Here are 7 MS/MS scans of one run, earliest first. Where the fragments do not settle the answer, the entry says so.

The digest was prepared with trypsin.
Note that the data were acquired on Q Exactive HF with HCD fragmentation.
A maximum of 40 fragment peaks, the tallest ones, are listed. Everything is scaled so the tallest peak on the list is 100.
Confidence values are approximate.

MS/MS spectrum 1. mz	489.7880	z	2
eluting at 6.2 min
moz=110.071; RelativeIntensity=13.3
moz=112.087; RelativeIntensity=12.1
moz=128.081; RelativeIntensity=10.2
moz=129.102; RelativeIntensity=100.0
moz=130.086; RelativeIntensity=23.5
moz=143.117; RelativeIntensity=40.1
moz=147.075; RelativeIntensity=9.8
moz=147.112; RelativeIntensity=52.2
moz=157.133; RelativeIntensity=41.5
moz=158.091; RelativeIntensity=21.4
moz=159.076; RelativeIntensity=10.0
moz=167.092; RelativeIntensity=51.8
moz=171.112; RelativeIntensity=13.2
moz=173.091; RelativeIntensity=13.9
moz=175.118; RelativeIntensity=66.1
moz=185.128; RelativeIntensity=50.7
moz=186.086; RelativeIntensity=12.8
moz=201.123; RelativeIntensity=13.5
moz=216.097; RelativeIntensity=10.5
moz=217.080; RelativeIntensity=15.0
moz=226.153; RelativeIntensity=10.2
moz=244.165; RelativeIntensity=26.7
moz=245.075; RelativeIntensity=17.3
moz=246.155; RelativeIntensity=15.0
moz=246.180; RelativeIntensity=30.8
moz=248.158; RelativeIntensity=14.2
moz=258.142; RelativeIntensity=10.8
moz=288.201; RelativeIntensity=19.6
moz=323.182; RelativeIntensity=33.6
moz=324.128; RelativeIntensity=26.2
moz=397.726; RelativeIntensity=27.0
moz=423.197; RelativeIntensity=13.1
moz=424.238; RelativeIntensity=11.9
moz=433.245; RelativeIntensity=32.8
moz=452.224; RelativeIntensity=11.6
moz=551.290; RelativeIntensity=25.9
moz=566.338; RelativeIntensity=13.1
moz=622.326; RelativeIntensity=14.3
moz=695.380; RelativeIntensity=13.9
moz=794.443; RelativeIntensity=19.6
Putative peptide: LAVEH[Carbamidomethyl]KPK (70%); or other (30%)
Fragment assignments:
y1: 147.112
y2: 244.165
y4: 566.338
y5: 695.380
y6: 794.443
y6^2+: 397.726
y7^2+: 433.245
b2: 185.128
y1-18: 129.102
y1-17: 130.086
y2-18: 226.153
y7-18^2+: 424.238
a2: 157.133
internal VEH[Carbamidomethyl]: 423.197
internal EH[Carbamidomethyl]K: 452.224
internal VEH[Carbamidomethyl]K: 551.290
imm(H): 110.071

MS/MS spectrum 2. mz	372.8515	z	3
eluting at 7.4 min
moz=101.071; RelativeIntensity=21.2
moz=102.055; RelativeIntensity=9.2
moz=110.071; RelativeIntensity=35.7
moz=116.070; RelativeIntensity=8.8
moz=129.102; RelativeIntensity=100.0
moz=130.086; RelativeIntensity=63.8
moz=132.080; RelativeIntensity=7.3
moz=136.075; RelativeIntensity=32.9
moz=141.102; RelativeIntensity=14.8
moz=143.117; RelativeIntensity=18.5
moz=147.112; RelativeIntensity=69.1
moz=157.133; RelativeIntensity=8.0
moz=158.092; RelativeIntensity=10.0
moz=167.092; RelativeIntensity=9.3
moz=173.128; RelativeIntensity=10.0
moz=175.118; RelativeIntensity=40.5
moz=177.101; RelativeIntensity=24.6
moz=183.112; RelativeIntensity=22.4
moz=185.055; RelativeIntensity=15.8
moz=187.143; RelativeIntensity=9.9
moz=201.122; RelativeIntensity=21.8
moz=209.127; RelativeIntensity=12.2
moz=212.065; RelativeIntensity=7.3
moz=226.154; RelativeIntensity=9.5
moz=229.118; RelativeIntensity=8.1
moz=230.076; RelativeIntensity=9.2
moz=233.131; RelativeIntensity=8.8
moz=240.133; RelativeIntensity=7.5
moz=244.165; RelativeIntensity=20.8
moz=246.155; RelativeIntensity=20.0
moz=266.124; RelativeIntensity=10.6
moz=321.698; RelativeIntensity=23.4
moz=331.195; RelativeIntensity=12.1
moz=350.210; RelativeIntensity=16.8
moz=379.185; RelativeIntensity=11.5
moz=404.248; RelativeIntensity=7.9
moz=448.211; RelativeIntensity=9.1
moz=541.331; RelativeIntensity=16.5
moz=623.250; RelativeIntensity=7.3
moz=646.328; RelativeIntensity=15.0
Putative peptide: LDNQAH[Carbamidomethyl]AYK (35%); or other (65%)
Fragment assignments:
y1: 147.112
y5: 646.328
b2: 229.118
y1-18: 129.102
y1-17: 130.086
y6-17^2+: 379.185
a2: 201.122
imm(Q): 101.071
imm(H): 110.071
imm(Y): 136.075

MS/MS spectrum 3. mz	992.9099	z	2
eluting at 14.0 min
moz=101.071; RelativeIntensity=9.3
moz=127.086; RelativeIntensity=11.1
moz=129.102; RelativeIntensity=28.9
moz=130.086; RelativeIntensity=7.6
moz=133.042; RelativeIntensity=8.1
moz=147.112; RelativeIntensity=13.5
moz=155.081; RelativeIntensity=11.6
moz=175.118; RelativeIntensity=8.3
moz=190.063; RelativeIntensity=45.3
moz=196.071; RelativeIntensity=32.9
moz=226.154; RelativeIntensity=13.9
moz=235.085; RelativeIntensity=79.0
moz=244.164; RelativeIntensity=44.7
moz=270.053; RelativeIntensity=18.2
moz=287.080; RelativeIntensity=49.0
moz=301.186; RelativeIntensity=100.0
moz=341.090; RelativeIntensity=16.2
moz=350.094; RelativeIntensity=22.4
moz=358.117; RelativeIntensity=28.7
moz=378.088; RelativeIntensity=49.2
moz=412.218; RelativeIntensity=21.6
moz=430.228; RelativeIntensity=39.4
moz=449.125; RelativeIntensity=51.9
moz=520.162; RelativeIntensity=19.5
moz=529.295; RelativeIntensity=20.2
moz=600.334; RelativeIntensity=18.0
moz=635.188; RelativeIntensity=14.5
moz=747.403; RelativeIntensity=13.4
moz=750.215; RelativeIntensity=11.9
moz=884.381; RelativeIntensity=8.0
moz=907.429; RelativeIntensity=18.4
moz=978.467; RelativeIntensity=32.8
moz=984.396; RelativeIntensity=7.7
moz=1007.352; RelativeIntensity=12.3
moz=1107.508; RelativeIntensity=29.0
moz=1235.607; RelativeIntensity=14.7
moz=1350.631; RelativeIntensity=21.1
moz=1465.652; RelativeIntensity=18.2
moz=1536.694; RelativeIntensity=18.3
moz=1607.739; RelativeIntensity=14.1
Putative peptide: [Carbamidomethyl]-C[Carbamidomethyl]C[Carbamidomethyl]AADDKEAC[Carbamidomethyl]FAVEGPK (90%)
Chemical formula: C80H125N23O30S3
Intensity explained: 76%
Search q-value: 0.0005
Order taken from the database: none
Fragment assignments:
y1: 147.112
y2: 244.164
y3: 301.186
y4: 430.228
y5: 529.295
y6: 600.334
y7: 747.403
y8: 907.429
y9: 978.467
y10: 1107.508
y11: 1235.607
y12: 1350.631
y13: 1465.652
y14: 1536.694
y15: 1607.739
y16^2+: 884.381
b2: 378.088
b3: 449.125
b4: 520.162
b5: 635.188
b6: 750.215
b8: 1007.352
y1-18: 129.102
y1-17: 130.086
y2-18: 226.154
y4-18: 412.218
a1: 190.063
a2: 350.094
precursor-17^2+: 984.396
internal GP-28: 127.086
internal GP: 155.081
imm(C(cam)): 133.042

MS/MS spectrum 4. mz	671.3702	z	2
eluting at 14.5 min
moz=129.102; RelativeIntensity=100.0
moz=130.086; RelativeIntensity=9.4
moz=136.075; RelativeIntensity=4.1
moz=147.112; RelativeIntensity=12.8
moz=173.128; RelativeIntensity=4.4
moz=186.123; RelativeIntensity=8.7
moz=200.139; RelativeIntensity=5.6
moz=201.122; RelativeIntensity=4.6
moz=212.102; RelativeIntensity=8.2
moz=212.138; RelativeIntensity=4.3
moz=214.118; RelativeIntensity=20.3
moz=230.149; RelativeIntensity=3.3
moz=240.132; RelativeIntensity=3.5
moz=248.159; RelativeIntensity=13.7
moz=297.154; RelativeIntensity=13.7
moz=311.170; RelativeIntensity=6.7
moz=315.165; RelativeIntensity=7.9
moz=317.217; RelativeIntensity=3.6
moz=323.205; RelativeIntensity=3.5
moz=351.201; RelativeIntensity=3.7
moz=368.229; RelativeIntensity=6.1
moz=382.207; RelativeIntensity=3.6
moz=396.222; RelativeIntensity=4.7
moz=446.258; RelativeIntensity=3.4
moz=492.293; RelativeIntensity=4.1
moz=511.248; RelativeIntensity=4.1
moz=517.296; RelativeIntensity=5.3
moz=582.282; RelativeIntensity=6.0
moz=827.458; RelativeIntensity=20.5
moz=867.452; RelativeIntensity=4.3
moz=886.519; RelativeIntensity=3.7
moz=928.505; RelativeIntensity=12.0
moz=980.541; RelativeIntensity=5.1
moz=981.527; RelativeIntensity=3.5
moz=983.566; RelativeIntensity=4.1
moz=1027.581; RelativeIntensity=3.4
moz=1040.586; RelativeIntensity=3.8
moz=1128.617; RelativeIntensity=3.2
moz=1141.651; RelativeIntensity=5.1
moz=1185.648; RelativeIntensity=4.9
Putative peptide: [Carbamidomethyl]-VGTVTPNVAEAVK (85%); or other (15%)
Chemical formula: C58H100N16O20
Intensity explained: 77%
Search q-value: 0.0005
Order taken from the database: P6-V8, A11-V12
Fragment assignments:
y1: 147.112
y3: 317.217
y4: 446.258
y5: 517.296
y8: 827.458
y9: 928.505
y10: 1027.581
y11: 1128.617
y12: 1185.648
b2: 214.118
b3: 315.165
y1-17: 130.086
b3-18: 297.154
b4-18: 396.222
a1: 129.102
a2: 186.123
internal TV-28: 173.128
internal TV: 201.122
internal PN: 212.102
internal PNV: 311.170
internal PNVA: 382.207
internal PNVAE: 511.248
internal PNVAEA: 582.282

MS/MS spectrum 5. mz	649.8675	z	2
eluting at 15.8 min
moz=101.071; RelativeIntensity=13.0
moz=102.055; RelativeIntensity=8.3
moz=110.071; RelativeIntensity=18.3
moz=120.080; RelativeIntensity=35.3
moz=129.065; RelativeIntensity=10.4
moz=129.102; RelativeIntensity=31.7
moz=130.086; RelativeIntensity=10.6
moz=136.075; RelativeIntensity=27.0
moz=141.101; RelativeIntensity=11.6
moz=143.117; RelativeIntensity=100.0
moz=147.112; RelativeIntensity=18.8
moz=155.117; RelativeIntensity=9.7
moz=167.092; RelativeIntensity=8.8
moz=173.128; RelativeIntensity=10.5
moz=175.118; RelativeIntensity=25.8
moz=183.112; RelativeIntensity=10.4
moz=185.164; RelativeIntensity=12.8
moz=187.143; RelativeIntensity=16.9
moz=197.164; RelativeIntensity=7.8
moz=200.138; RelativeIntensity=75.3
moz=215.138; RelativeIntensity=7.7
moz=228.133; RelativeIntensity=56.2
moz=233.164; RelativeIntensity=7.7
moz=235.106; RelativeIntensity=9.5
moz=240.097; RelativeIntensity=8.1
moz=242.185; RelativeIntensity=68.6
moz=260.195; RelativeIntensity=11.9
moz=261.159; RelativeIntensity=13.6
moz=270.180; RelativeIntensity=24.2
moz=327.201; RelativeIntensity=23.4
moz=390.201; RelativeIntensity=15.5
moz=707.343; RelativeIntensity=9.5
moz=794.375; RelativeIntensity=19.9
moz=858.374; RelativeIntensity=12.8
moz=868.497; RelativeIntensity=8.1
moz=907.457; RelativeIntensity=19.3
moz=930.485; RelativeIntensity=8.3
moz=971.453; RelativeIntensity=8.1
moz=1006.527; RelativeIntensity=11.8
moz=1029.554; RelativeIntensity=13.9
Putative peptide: [Carbamidomethyl]-LVVLNAQEVEK (35%); or other (65%)
Fragment assignments:
y1: 147.112
y8: 930.485
y9: 1029.554
b2: 270.180
y1-18: 129.102
y1-17: 130.086
a1: 143.117
a2: 242.185
internal VLN: 327.201
imm(Q): 101.071
imm(E): 102.055

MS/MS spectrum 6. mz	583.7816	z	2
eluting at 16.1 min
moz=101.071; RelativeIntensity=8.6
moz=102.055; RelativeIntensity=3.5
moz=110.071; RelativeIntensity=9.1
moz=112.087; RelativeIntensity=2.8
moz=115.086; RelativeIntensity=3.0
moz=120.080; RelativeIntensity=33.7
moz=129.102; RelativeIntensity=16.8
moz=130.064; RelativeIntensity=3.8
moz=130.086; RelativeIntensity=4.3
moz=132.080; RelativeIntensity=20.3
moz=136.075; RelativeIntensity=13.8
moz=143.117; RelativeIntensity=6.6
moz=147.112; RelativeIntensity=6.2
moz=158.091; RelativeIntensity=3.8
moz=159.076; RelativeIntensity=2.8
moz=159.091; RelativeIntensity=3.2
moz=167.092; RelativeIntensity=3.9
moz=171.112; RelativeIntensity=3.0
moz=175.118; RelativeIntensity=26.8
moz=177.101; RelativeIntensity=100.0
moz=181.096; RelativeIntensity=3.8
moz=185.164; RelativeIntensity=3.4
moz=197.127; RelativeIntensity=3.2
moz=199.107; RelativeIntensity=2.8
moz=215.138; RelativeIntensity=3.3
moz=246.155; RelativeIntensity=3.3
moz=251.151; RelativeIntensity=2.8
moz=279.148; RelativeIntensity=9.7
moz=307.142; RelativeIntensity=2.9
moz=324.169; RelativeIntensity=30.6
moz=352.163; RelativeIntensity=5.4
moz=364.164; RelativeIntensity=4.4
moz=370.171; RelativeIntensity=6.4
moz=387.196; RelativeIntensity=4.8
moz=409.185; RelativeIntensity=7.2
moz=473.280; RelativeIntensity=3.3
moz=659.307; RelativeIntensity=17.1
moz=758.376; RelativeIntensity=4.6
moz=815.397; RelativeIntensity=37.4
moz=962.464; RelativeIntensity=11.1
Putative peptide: [Carbamidomethyl]-FFGVGNTPDR (85%); or other (15%)
Chemical formula: C52H75N15O16
Intensity explained: 68%
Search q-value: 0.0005
Order taken from the database: G5-T7, P8-D9
Fragment assignments:
y1: 175.118
y3: 387.196
y6: 659.307
y7: 758.376
y8: 815.397
y9: 962.464
b2: 352.163
b3: 409.185
y1-17: 158.091
y3-17: 370.171
a1: 177.101
a2: 324.169
internal TP-28: 171.112
internal TP-18: 181.096
internal TP: 199.107
imm(R-17): 112.087
imm(F): 120.080

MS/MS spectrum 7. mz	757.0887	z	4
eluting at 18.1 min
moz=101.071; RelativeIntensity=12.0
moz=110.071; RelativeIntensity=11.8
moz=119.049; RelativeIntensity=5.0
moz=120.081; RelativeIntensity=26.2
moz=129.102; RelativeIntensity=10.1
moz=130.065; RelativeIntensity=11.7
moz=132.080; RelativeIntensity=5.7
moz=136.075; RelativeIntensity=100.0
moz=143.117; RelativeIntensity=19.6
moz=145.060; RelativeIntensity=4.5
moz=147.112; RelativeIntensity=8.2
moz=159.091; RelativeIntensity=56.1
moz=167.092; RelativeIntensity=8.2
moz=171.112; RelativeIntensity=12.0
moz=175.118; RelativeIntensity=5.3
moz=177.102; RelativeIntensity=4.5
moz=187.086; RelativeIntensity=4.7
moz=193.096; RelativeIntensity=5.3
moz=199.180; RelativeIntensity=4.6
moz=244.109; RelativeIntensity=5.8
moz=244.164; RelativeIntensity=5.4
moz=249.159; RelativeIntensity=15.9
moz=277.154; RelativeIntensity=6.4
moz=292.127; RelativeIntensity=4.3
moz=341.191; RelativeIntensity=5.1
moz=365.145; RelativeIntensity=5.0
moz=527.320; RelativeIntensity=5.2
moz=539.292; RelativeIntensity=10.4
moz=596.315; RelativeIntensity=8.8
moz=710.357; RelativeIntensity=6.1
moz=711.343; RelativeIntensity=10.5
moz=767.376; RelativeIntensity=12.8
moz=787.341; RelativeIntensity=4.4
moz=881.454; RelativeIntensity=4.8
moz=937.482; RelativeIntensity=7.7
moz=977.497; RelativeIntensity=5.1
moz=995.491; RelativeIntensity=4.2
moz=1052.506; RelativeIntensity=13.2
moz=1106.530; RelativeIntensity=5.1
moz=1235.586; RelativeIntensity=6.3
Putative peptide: LGWSQYHDTGFYGNGYQNGIGNGPTH[Carbamidomethyl]K (40%); or other (60%)
Fragment assignments:
y1: 147.112
y2: 341.191
y4: 539.292
y5: 596.315
y6: 710.357
y7: 767.376
y9: 937.482
b2: 171.112
y1-18: 129.102
a2: 143.117
internal GW: 244.109
internal QY: 292.127
imm(Q): 101.071
imm(H): 110.071
imm(F): 120.081
imm(Y): 136.075
imm(W): 159.091